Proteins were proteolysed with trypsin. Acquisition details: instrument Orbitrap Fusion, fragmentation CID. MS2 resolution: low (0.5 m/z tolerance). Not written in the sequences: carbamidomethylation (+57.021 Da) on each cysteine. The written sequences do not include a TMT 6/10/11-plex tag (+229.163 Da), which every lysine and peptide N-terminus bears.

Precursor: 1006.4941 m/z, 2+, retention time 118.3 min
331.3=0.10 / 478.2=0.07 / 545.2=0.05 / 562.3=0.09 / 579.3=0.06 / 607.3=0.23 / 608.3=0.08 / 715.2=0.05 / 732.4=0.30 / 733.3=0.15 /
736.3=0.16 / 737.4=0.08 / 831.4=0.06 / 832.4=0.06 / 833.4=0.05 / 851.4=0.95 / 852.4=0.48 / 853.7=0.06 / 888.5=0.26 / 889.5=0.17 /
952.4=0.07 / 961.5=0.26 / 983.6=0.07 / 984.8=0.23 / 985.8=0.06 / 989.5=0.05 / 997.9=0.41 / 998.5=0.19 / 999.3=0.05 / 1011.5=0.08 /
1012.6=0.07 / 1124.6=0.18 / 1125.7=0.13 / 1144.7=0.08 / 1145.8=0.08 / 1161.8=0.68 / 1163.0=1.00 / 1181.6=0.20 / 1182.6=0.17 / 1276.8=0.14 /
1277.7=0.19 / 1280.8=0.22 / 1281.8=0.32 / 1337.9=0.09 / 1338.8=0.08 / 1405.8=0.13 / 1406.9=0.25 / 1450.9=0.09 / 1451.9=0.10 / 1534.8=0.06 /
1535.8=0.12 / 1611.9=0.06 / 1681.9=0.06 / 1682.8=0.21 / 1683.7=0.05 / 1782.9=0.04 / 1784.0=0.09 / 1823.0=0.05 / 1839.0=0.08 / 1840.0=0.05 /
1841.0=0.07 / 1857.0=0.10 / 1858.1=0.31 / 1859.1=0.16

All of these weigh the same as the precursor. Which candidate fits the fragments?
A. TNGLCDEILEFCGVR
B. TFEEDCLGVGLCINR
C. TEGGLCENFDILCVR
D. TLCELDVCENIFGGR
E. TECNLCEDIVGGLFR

Option B.

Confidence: confident
Labelled peaks: 331.3: b1 | 478.2: b2 | 545.2: y4-NH3 | 562.3: y4 | 579.3: a3 | 607.3: b3 | 608.3: b3 iso1 | 732.4: y6 | 733.3: y6 iso1 | 736.3: b4 | 737.4: b4 iso1 | 831.4: y7 | 832.4: y14-H2O++ | 851.4: b5 | 852.4: b5 iso1 | 888.5: y8 | 889.5: y8 iso1 | 997.9: parent-H2O++ | 1011.5: b6 | 1124.6: b7 | 1125.7: b7 iso1 | 1144.7: y10-NH3 | 1161.8: y10 | 1181.6: b8 | 1182.6: b8 iso1 | 1276.8: y11 | 1280.8: b9 | 1337.9: b10 | 1338.8: b10 iso1 | 1405.8: y12 | 1450.9: b11 | 1534.8: y13 | 1681.9: y14